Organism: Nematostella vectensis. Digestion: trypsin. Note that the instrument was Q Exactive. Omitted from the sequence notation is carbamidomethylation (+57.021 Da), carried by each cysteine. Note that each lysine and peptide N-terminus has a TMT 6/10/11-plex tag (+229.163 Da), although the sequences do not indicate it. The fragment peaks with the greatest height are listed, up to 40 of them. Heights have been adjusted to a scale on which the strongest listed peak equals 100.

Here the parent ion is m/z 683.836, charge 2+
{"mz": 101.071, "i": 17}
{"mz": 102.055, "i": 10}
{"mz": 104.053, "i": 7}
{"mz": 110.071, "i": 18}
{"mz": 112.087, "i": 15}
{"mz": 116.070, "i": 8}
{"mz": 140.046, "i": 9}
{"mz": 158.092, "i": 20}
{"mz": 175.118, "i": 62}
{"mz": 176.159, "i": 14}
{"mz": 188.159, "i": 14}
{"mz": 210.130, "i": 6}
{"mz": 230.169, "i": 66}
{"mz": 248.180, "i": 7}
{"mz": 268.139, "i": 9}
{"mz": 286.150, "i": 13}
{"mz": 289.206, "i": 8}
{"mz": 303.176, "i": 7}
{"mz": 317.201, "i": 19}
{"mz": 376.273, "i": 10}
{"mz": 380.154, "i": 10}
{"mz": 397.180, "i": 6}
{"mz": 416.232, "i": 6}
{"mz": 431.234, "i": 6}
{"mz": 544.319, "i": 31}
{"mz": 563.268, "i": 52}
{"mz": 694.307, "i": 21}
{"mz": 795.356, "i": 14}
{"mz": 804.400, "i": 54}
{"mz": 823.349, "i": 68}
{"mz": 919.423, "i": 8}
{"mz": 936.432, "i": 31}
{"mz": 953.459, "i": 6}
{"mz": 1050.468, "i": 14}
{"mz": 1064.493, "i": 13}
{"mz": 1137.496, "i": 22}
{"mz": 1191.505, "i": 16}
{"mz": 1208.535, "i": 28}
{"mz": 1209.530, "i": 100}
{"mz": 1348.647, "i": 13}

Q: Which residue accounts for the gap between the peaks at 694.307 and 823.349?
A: The spacing of 129.042 matches glutamate (E), whose residue mass is 129.043.

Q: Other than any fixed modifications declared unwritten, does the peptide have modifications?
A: Negative.

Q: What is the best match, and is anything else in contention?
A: SMDMELQQR 0.99

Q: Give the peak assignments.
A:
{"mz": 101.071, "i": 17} Q immonium
{"mz": 102.055, "i": 10} E immonium
{"mz": 104.053, "i": 7} M immonium
{"mz": 110.071, "i": 18} ?
{"mz": 112.087, "i": 15} R-NH3 immonium
{"mz": 116.070, "i": 8} ?
{"mz": 140.046, "i": 9} ?
{"mz": 158.092, "i": 20} y1-NH3
{"mz": 175.118, "i": 62} y1
{"mz": 176.159, "i": 14} ?
{"mz": 188.159, "i": 14} ?
{"mz": 210.130, "i": 6} ?
{"mz": 230.169, "i": 66} intact tag
{"mz": 248.180, "i": 7} ?
{"mz": 268.139, "i": 9} ?
{"mz": 286.150, "i": 13} y2-NH3
{"mz": 289.206, "i": 8} a1
{"mz": 303.176, "i": 7} y2
{"mz": 317.201, "i": 19} b1
{"mz": 376.273, "i": 10} ?
{"mz": 380.154, "i": 10} ?
{"mz": 397.180, "i": 6} ?
{"mz": 416.232, "i": 6} ?
{"mz": 431.234, "i": 6} y3
{"mz": 544.319, "i": 31} y4
{"mz": 563.268, "i": 52} b3
{"mz": 694.307, "i": 21} b4
{"mz": 795.356, "i": 14} a5
{"mz": 804.400, "i": 54} y6
{"mz": 823.349, "i": 68} b5
{"mz": 919.423, "i": 8} y7
{"mz": 936.432, "i": 31} b6
{"mz": 953.459, "i": 6} ?
{"mz": 1050.468, "i": 14} y8
{"mz": 1064.493, "i": 13} b7
{"mz": 1137.496, "i": 22} ?
{"mz": 1191.505, "i": 16} ?
{"mz": 1208.535, "i": 28} ?
{"mz": 1209.530, "i": 100} ?
{"mz": 1348.647, "i": 13} ?

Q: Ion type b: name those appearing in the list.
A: b1, b3, b4, b5, b6 and b7.